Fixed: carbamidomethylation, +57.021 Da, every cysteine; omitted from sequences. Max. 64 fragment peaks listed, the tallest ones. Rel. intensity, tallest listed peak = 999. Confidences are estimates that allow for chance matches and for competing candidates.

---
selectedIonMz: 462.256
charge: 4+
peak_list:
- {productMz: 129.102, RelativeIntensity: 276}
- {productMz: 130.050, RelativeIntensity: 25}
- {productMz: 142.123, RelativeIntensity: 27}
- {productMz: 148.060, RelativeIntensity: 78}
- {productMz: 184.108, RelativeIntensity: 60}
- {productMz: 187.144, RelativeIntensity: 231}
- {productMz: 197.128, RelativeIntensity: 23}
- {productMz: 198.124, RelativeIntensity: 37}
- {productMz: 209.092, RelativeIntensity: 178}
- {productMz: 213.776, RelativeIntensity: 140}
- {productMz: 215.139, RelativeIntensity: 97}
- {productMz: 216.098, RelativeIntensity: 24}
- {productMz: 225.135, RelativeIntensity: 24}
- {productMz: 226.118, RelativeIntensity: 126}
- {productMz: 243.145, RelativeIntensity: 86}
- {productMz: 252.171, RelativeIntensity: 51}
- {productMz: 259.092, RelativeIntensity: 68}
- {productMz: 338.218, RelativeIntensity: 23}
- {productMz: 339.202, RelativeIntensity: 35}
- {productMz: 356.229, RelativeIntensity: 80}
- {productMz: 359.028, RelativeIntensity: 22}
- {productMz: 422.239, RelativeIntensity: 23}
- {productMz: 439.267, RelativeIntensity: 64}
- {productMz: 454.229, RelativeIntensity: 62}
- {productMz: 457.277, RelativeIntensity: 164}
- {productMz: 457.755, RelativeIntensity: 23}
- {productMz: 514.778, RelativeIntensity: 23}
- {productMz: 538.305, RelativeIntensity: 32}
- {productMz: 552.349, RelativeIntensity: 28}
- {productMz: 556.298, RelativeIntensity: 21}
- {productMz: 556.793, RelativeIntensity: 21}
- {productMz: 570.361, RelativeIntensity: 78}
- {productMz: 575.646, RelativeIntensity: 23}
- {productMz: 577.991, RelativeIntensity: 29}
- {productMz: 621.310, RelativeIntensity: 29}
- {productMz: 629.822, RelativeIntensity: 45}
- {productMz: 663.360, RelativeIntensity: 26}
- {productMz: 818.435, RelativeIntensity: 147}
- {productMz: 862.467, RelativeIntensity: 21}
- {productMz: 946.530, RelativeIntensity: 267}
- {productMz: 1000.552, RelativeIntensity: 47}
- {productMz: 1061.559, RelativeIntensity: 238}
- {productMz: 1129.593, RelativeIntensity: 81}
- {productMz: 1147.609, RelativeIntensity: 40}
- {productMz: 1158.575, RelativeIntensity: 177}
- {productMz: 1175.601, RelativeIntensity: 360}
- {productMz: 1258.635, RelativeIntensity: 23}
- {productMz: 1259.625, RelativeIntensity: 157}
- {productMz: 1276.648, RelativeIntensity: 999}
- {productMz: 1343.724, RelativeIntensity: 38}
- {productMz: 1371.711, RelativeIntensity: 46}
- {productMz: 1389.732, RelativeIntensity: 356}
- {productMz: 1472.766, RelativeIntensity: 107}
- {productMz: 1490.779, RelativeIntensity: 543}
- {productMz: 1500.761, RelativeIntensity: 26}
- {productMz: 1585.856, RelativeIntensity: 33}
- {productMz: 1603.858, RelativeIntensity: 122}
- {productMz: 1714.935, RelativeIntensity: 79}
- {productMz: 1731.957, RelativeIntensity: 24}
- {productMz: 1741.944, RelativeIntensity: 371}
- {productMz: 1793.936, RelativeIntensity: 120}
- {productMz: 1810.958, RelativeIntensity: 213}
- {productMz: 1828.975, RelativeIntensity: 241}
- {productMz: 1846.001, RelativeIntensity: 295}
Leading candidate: NKITITNDKGRLSKEE
Certainty: 0.99
PTMs: none
Elemental formula: C77H136N24O28
Calculated monoisotopic mass: 1844.9956 Da
Bonds covered: 10 of 15
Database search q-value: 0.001
Precursor neutral mass: 1844.995 Da
Peptide ends: one end was not made by the enzyme
Annotation: y(1) (148.060), y(7) (818.435), y(8) (946.530), y(9) (1061.559), y(10) (1175.601), y(11) (1276.648), y(12) (1389.732), y(13) (1490.779), y(14) (1603.858), y(15) (1731.957), y(15)(3+) (577.991), b(2) (243.145), b(3) (356.229), b(4) (457.277), b(5) (570.361), y(1)-H2O (130.050), y(2)-H2O (259.092), y(10)-NH3 (1158.575), y(11)-H2O (1258.635), y(11)-NH3 (1259.625), y(11)-H2O(2+) (629.822), y(12)-H2O (1371.711), y(13)-H2O (1472.766), y(14)-H2O (1585.856), y(15)-NH3 (1714.935), b(2)-H2O (225.135), b(2)-NH3 (226.118), b(3)-H2O (338.218), b(3)-NH3 (339.202), b(4)-H2O (439.267), b(5)-H2O (552.349), precursor-H2O(4+) (457.755), precursor (1846.001), int(IT-CO) (187.144), int(IT-H2O) (197.128), int(IT) (215.139), int(TN) (216.098)

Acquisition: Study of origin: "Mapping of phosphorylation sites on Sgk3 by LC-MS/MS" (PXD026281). Biological source: Homo sapiens. Sample details: strain: Sf9 insect cells (expression host); material: purified recombinant Sgk3 protein; extract: GluC digest. The proteins were cleaved with Glu-C. Note that the instrument was Q Exactive. Fragment peaks have been charge-reduced to 1+ wherever their charge could be determined.